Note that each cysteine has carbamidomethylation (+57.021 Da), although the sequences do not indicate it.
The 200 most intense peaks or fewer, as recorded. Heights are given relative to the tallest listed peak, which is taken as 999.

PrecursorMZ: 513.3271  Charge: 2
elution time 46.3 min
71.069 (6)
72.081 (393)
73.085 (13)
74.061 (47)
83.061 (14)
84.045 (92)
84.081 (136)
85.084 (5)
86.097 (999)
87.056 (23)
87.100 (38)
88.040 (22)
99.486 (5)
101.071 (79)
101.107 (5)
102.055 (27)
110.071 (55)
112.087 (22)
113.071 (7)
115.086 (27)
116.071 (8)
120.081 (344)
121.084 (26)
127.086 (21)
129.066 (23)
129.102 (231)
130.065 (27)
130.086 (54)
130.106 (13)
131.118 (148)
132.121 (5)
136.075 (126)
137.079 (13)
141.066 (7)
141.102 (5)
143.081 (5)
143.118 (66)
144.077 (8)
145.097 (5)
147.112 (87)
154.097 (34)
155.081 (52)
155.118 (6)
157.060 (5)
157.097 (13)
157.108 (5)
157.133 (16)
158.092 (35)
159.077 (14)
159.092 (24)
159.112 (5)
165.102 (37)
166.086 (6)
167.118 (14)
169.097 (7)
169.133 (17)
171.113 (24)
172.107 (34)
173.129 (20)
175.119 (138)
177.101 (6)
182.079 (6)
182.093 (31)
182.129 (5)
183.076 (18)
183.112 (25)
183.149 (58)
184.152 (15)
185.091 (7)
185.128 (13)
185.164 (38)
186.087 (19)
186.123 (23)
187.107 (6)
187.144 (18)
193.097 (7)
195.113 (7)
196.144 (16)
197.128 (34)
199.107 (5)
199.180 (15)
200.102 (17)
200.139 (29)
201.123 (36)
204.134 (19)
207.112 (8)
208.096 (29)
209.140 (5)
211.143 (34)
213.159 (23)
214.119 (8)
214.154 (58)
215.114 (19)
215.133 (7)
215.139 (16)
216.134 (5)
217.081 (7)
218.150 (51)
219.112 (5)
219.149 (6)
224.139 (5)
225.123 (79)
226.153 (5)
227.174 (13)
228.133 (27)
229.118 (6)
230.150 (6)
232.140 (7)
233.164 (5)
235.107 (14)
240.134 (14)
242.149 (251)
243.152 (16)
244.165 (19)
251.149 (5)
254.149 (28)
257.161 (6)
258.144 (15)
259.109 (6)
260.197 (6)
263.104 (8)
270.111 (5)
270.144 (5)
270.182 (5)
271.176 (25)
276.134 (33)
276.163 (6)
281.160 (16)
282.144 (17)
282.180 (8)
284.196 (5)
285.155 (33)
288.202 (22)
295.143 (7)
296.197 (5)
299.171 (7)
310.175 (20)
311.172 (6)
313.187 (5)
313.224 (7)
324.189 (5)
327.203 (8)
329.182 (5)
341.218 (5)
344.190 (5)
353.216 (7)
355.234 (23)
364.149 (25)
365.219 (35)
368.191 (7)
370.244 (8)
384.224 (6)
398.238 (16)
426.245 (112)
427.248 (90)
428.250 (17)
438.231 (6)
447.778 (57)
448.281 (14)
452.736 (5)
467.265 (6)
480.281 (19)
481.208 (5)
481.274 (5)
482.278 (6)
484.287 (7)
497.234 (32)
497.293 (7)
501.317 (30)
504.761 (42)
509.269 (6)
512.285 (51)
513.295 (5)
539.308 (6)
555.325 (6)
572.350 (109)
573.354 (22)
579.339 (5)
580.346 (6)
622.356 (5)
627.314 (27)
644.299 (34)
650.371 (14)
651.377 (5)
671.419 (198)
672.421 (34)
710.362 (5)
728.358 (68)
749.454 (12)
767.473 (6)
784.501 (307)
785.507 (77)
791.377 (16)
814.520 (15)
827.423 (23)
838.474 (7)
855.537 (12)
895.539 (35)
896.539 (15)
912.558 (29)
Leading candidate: IQIVANVLR, probability 99%
Theoretical neutral mass: 1024.6393 Da
Mass error: +0.3 ppm
Explained intensity: 49%
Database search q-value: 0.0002
Source protein: Tetratricopeptide repeat protein (PTTT1_LOCUS31677, A0A8J9X8K7)
Residues: 203-211
Order not shown by the fragments: N6-V7
Peak annotations:
- Imm-L/I, 86.097
- Imm-V, 72.081
- y7, 784.501
- b2, 242.149
- y6, 671.419
- y1, 175.119
- y5, 572.350
- Imm-Q-NH3, 84.045
- Imm-Q, 101.071
- b2-NH3, 225.123
- y7 13C, 785.507
- internal VA-CO, 143.118
- a2, 214.154
- Imm-L/I 13C, 87.100
- internal IV-CO, 185.164
- y8-NH3, 895.539
- y1-NH3, 158.092
- y6 13C, 672.421
- internal VAN, 285.155
- y4, 501.317
- y8, 912.558
- y2-NH3, 271.176
- internal VA, 171.113
- Imm-N, 87.056
- internal NV-CO, 186.123
- b3, 355.234
- internal IV, 213.159
- y5 13C, 573.354
- Imm-R-NH3, 112.087
- y2, 288.202
- internal AN, 186.087
- internal IVAN, 398.238
- b2 13C, 243.152
- y8-NH3 13C, 896.539
- Imm-V 13C, 73.085
- y3-NH3, 370.244
- internal NV, 214.119
- internal NVL, 327.203
- y4-NH3, 484.287
- y7-NH3, 767.473
- y5-NH3, 555.325
- internal VANV, 384.224
- b2-H2O, 224.139
- internal QIV, 341.218
- b6-NH3, 622.356
- y1-H2O, 157.108
- internal IVA, 284.196
Likely also present: QAVTDFFAK [z=2] - y1 147.112, b2 200.102, y2 218.150, b3 299.171, y3 365.219, y4 512.285, y5 627.314, y6 728.358, y7 827.423

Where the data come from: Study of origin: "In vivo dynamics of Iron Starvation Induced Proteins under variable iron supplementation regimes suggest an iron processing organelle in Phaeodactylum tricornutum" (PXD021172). The biological material was derived from Phaeodactylum tricornutum. The sample: material: cells. Digestion enzyme: trypsin. The instrument used was Q Exactive Plus.